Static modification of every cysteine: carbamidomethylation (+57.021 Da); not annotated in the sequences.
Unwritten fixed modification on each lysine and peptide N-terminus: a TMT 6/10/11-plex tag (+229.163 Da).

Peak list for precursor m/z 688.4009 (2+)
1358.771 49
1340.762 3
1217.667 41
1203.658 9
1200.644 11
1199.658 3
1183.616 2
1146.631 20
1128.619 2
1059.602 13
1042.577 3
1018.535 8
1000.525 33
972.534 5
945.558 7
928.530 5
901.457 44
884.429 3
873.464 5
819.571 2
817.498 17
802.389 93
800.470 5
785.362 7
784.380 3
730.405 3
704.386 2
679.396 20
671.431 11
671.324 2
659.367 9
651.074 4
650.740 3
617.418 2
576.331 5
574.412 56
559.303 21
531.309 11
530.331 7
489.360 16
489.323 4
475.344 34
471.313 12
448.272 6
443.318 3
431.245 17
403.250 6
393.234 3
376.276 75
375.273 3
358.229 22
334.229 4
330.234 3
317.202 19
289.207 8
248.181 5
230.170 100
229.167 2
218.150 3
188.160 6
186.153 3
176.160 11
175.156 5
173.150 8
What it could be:
  SNQQDVVK - 99%
PTMs: only the fixed ones
Formula: C53[13C]8H104N14[15N]2O19
Theoretical neutral mass: 1374.7873 Da
Matched intensity: 67%
Protein: DNA starvation/stationary phase protection protein (dps, W8TUK8)
Protein positions: 2-9
Order not shown by the fragments: Q4-D5
Ion assignments:
m/z 230.170: whole tag
m/z 289.207: a1
m/z 317.202: b1
m/z 376.276: y1
m/z 403.250: a2
m/z 431.245: b2
m/z 475.344: y2
m/z 531.309: a3
m/z 559.303: b3
m/z 574.412: y3
m/z 671.431: y4-H2O
m/z 679.396: prec-H2O²⁺
m/z 784.380: b5-H2O
m/z 785.362: b5-NH3
m/z 800.470: y5-NH3
m/z 802.389: b5
m/z 817.498: y5
m/z 873.464: a6
m/z 884.429: b6-NH3
m/z 901.457: b6
m/z 928.530: y6-NH3
m/z 945.558: y6
m/z 972.534: a7
m/z 1000.525: b7
m/z 1042.577: y7-NH3
m/z 1059.602: y7

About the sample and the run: Taxonomy: Staphylococcus aureus. Two-dimensional thermal proteome profiling (temperature and ticagrelor concentration) was used to find proteins whose stability or abundance changes when Staphylococcus aureus lysate or live cells are exposed to the antiplatelet drug ticagrelor. This was part of a study of drug combinations in Gram-positive bacteria, where ticagrelor synergised with cationic antibiotics. Experimental condition: tmt mix: ticagrelor doses and temperatures (2D thermal proteome profiling). Proteins were cut into peptides with trypsin. Data acquired on Q Exactive.